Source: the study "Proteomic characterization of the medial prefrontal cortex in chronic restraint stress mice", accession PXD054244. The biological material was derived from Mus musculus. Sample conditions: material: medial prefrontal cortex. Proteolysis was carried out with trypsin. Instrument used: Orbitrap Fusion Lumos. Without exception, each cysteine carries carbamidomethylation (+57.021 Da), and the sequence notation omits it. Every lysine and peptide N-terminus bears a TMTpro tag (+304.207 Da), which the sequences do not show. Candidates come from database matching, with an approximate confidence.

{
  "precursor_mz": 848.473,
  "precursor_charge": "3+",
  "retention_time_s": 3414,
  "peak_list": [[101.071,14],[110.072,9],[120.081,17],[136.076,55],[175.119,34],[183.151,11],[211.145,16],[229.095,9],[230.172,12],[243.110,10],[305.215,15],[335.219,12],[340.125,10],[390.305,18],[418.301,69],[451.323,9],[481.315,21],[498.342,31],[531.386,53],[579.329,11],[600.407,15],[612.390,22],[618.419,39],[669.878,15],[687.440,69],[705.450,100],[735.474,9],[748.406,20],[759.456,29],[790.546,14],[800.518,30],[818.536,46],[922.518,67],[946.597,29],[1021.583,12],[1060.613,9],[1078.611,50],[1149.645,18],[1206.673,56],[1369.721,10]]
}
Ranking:
* IISSIQNNYGAGVYFNPLIR, probability 99%
Modifications: only the fixed ones | Molecular formula: C111[13C]7H184N28[15N]2O32 | Bonds covered: 16 of 19 | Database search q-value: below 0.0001 | Protein: Phosphatidate cytidylyltransferase, mitochondrial (Tamm41, Q3TUH1) | Measured neutral mass: 2542.397 Da | Residues whose order the peaks leave open: P17-I19
Peak annotations: imm. Q = 101.071, imm. F = 120.081, imm. Y = 136.076, y1 = 175.119, internal PL-CO = 183.151, internal PL = 211.145, internal NN = 229.095, internal QN = 243.110, tag ion = 305.215, a1 = 390.305, b1 = 418.301, y4-NH3 = 481.315, y4 = 498.342, b2 = 531.386, b3-H2O = 600.407, y5 = 612.390, b3 = 618.419, b4-H2O = 687.440, b4 = 705.450, y6 = 759.456, b5-H2O = 800.518, b5 = 818.536, y7 = 922.518, b6 = 946.597, y8 = 1021.583, y9 = 1078.611, y10 = 1149.645, y11 = 1206.673, y12 = 1369.721